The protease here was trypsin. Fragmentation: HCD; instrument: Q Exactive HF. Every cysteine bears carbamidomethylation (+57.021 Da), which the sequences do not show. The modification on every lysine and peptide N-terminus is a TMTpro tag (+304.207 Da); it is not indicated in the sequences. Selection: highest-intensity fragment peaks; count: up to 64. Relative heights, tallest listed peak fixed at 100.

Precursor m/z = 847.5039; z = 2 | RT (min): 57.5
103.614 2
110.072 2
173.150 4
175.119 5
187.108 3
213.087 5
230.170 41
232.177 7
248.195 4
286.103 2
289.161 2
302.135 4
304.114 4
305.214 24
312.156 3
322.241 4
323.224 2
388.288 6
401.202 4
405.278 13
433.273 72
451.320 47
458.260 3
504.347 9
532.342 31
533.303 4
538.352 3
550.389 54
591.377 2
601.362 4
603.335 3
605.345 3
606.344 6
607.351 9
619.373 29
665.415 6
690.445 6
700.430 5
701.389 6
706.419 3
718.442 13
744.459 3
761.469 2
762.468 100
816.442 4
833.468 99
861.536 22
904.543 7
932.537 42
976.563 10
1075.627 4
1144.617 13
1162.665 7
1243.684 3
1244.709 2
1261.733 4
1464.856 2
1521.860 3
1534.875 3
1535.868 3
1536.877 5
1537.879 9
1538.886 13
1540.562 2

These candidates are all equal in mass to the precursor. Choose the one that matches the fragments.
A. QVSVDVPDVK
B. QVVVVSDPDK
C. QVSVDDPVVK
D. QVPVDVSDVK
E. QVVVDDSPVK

A: QVSVDVPDVK. Matched b and y ions stand at 17 for A, 6 for B, 14 for C, 10 for D and 8 for E.

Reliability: firm, 99%
Fragment annotation: 451.320 [y1], 550.389 [y2], 665.415 [y3], 762.468 [y4], 861.536 [y5], 976.563 [y6], 1075.627 [y7], 1162.665 [y8], 1261.733 [y9], 433.273 [b1], 532.342 [b2], 619.373 [b3], 718.442 [b4], 833.468 [b5], 932.537 [b6], 1144.617 [b8], 1243.684 [b9], 744.459 [y4-H2O], 1244.709 [y9-NH3], 601.362 [b3-H2O], 700.430 [b4-H2O], 816.442 [b5-NH3], 405.278 [a1], 504.347 [a2], 591.377 [a3], 690.445 [a4], 904.543 [a6], 187.108 [internal-VS], 213.087 [internal-PD], 302.135 [internal-SVD], 312.156 [internal-DVP], 401.202 [internal-VSVD], 305.214 [tag ion]